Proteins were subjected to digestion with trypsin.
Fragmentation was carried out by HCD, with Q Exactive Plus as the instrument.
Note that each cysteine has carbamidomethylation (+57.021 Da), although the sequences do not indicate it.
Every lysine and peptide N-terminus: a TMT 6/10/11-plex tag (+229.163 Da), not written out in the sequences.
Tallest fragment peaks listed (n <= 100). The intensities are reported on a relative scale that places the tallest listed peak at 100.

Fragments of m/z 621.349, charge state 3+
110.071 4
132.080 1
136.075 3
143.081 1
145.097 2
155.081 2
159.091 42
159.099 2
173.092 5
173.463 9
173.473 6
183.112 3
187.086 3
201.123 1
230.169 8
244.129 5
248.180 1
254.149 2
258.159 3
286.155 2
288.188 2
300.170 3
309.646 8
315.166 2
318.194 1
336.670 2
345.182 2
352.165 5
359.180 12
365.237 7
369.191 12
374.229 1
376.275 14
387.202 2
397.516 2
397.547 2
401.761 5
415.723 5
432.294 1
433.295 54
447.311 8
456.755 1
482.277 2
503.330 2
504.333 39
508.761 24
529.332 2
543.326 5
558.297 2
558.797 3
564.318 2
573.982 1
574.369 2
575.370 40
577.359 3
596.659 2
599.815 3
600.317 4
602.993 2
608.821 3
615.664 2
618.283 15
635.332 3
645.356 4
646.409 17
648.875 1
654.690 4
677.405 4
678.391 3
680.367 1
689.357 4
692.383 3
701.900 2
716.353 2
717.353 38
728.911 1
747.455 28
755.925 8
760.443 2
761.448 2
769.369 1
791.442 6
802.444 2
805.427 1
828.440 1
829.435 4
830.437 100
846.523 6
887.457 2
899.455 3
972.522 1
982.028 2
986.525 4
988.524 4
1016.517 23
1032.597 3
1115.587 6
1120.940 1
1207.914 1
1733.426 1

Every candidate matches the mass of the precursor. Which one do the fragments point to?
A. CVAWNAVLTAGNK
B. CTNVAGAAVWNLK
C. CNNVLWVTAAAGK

The peptide is CNNVLWVTAAAGK (C). The number of matched b and y ions is 1 for A, 1 for B and 15 for C.

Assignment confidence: confident, 99%
Fragment ions: 143.08 is internal-AA | 145.10 is internal-TA-CO | 155.08 is internal-TA-H2O | 159.09 is imm(W) | 173.09 is internal-TA | 183.11 is internal-VT-H2O | 201.12 is internal-VT | 230.17 is cleaved tag | 244.13 is internal-TAA | 258.16 is internal-WV-CO | 286.16 is internal-WV | 288.19 is y4²⁺ | 300.17 is internal-LW | 315.17 is internal-TAAA | 369.19 is internal-WVT-H2O | 374.23 is y6²⁺ | 376.28 is y1 | 387.20 is internal-WVT | 433.30 is y2 | 504.33 is y3 | 575.37 is y4 | 618.28 is b3 | 646.41 is y5 | 689.36 is a4 | 717.35 is b4 | 747.46 is y6 | 802.44 is a5 | 830.44 is b5 | 846.52 is y7 | 988.52 is a6 | 1016.52 is b6 | 1032.60 is y8 | 1115.59 is b7